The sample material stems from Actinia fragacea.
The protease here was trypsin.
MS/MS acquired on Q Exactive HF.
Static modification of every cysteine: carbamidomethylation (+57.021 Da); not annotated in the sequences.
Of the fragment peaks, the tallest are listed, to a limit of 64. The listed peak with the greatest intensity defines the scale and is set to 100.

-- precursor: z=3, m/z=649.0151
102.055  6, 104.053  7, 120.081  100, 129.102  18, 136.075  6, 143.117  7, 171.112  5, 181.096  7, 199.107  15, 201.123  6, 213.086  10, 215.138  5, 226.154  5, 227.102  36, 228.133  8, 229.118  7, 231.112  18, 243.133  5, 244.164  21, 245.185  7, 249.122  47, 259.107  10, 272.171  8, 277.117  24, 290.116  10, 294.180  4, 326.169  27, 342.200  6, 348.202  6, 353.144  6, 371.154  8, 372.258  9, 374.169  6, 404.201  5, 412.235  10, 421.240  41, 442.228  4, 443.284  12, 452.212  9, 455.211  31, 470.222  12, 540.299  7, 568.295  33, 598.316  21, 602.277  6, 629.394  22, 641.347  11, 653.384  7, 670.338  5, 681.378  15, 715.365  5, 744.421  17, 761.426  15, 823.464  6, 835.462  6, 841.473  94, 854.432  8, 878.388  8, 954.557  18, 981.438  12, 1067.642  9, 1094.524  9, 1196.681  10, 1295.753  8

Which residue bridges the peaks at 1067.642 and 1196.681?
Between the peaks lies a gap of 129.039, matching glutamate (E), for which the residue mass is 129.043.

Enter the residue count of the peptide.
Its length is 17 residues.

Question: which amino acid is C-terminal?
K = lysine.

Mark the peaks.
102.055 = a1+, 120.081 = imm. F, 129.102 = y1-H2O+, 199.107 = internal PE-CO, 201.123 = internal TV, 213.086 = internal PD, 215.138 = internal EL-CO, 226.154 = y2-H2O+, 227.102 = internal PE, 229.118 = internal EV, 243.133 = internal EL, 244.164 = y2+, 249.122 = a2+, 259.107 = b2-H2O+, 277.117 = b2+, 326.169 = internal PEV, 342.200 = internal VEL, 371.154 = internal PDGT, 372.258 = y3+, 374.169 = internal FPE, 412.235 = y8-H2O++, 421.240 = y8++, 455.211 = internal PEVE, 470.222 = internal PDGTV, 568.295 = internal PEVEL, 598.316 = internal PDGTVK, 629.394 = y6+, 681.378 = internal PEVELL, 744.421 = y7+, 761.426 = y14++, 823.464 = y8-H2O+, 841.473 = y8+, 878.388 = b7+, 954.557 = y9+, 1067.642 = y10+, 1196.681 = y11+, 1295.753 = y12+

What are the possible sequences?
EFFPEVELLPDGTVKPK
Est. probability: 99%
Could also be: none

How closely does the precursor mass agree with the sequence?
Error in ppm: -0.5 (calculated m/z 649.0154).

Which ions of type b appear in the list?
b2 and b7.

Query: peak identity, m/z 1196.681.
The peak at m/z 1196.681 belongs to y11+, i.e. the last 11 residues (ELLPDGTVKPK), charge 1+.

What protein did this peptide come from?
guanylate kinase (LOC116288068, A0A6P8H575, Actinia tenebrosa), residues 654 to 670.